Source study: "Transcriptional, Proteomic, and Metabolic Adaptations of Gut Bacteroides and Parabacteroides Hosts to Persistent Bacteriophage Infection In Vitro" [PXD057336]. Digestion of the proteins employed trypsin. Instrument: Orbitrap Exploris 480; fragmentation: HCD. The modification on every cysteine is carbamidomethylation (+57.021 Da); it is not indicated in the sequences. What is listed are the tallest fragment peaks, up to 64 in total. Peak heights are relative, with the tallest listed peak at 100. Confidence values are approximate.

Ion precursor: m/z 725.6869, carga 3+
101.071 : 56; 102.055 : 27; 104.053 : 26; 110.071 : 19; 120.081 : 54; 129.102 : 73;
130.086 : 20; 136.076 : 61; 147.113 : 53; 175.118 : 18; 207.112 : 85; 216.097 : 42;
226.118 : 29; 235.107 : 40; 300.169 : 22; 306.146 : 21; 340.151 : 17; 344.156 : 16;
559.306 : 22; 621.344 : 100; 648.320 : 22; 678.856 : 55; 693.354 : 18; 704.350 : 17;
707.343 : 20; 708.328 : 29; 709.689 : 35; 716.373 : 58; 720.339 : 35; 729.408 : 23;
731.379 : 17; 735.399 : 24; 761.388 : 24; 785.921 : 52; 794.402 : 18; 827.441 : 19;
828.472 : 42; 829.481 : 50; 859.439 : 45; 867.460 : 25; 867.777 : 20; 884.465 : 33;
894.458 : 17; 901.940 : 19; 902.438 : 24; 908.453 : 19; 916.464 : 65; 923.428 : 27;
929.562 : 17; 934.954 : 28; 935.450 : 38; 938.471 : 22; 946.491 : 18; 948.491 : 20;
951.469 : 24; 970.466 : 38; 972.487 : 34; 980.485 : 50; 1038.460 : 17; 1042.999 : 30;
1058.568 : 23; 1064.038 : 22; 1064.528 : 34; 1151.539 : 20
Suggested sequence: TNQNM[+15.9949]TIDLRPICEIGQR - 90%
Formula: C88H151N29O31S2 | Monoisotopic mass: 2174.0572 Da | Precursor mass error: -8.4 ppm | Protein match: DNA-directed RNA polymerase subunit beta (rpoB, A0A4Q5HJ40) | Residues: 726-743 | Neutral mass: 2174.039 Da
Peak labels:
175.118 → y1
972.487 → y8
621.344 → y10++
678.856 → y11++
735.399 → y12++
785.921 → y13++
859.439 → y14++
916.464 → y15++
980.485 → y16++
216.097 → b2
344.156 → b3
908.453 → b15++
827.441 → y14-CH4SO++
884.465 → y15-CH4SO++
948.491 → y16-CH4SO++
101.071 → immonium Q
102.055 → immonium E
104.053 → immonium M